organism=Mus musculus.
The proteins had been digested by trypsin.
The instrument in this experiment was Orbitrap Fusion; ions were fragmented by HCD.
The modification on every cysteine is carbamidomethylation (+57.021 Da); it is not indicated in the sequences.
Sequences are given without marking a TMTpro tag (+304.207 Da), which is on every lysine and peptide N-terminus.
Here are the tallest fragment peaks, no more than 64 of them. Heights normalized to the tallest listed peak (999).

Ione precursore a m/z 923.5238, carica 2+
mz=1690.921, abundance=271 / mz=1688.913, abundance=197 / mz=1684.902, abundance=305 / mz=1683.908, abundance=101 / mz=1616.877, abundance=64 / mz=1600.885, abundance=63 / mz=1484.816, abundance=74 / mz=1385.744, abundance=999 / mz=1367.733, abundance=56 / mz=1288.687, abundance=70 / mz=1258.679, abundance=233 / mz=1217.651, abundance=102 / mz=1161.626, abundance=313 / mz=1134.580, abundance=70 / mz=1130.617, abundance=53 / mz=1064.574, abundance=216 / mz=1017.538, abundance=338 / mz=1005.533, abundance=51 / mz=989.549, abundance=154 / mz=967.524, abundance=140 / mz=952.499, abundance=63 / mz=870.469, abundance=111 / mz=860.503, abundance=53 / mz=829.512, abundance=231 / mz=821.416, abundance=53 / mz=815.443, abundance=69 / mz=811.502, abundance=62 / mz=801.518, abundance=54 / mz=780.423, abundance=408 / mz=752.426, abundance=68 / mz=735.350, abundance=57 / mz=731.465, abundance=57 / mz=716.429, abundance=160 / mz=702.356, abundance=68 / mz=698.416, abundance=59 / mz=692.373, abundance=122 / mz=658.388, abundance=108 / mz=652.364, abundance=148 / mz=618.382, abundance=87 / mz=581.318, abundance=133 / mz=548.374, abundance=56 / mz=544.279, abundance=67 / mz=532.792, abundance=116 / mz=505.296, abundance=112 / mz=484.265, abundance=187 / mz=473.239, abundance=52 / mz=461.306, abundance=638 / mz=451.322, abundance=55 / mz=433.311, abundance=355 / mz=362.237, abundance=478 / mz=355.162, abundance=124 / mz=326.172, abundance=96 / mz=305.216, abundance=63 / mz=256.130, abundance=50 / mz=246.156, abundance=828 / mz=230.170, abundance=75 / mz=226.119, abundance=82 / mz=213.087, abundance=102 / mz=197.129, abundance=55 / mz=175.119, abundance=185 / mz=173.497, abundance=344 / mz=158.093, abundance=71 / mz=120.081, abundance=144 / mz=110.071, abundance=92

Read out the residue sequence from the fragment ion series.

The precursor at m/z 923.5238 with charge 2+ has a neutral mass of 1845.033 Da.

y fragments, read from the C-terminus, starting with one water and one proton (19.018):
y1 175.119: +156.101 = R
y2 246.156: +71.037 = A
y ion 692.373: +446.217 = residues left unassigned
y ion 821.416: +129.043 = E
y ion 1017.538: +196.122 = a gap consistent with P + V
y ion 1130.617: +113.079 = L/I
y ion 1217.651: +87.034 = S
y ion 1288.687: +71.036 = A
y ion 1385.744: +97.057 = P
y ion 1484.816: +99.072 = V
What remains between the final y ion and the whole peptide (MH+)? 361.22 = G with the terminal +304.21

Beginning at a proton (1.007), read the b ions from the N-terminus:
b1 362.237: +361.230 = G with the terminal +304.21
b2 461.306: +99.069 = V
b ion 716.429: +255.123 = residues left unassigned
b ion 829.512: +113.083 = L/I
b ion 1600.885: +771.373 = residues left unassigned
MH+ - H2O - last b ion: 227.14 = a gap consistent with A + R, or L/I + N, or Q + V

Partial sequence: GVPASL[196.122 Da]E[446.217 Da]AR. Read L as L or I.

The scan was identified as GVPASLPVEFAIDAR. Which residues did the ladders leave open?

The gap of 196.122 is PV, calculated 196.121.
The gap of 446.217 is FAID, calculated 446.217.
Whole peptide: calculated 1845.032 Da, measured 1845.033.

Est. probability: 99%
Fragment ions: 120.081 is immonium F; 158.093 is y1-NH3; 175.119 is y1; 197.129 is internal VP; 246.156 is y2; 256.130 is internal PAS; 305.216 is whole tag; 326.172 is internal PVE; 362.237 is b1; 433.311 is a2; 461.306 is b2; 473.239 is internal PVEF; 544.279 is internal PVEFA; 692.373 is y6; 698.416 is b5-H2O; 716.429 is b5; 801.518 is a6; 811.502 is b6-H2O; 821.416 is y7; 829.512 is b6; 1017.538 is y9; 1130.617 is y10; 1217.651 is y11; 1288.687 is y12; 1367.733 is y13-H2O; 1385.744 is y13; 1484.816 is y14; 1600.885 is b13